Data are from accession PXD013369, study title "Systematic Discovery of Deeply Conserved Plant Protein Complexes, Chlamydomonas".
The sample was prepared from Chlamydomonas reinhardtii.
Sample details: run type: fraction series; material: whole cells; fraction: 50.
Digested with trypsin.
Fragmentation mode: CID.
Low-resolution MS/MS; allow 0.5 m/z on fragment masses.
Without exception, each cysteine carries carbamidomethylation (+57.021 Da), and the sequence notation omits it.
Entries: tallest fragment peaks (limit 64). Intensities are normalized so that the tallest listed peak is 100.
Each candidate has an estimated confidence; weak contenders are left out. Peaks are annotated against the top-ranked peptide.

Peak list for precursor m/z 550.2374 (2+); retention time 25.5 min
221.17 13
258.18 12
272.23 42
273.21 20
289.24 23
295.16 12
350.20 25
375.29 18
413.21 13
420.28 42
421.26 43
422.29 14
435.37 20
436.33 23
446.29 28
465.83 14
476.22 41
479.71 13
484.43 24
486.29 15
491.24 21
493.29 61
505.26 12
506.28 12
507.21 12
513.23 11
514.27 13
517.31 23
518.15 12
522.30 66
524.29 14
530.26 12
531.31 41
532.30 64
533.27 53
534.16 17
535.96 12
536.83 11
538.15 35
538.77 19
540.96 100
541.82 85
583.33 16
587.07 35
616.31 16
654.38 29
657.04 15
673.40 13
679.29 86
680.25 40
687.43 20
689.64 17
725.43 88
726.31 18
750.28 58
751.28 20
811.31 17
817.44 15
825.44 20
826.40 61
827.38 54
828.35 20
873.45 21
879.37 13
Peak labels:
289.24,y3+ +GGR
420.28,y4+ +M
491.24,y5+ +A
679.29,y7+ +MG
750.28,y8+ +A
879.37,y9+ +E
221.17,b2+ +YG
350.20,b3+ +E
421.26,b4+ +A
811.31,b8+
540.96,p-H2O++
422.29,b4+ isotope
751.28,y8+ isotope
Possible sequences: {"YGEAMGAMGGR": "almost certain, 99%"}
Matched intensity: 26%
Bonds covered: 6 of 10
Precursor neutral mass: 1098.460 Da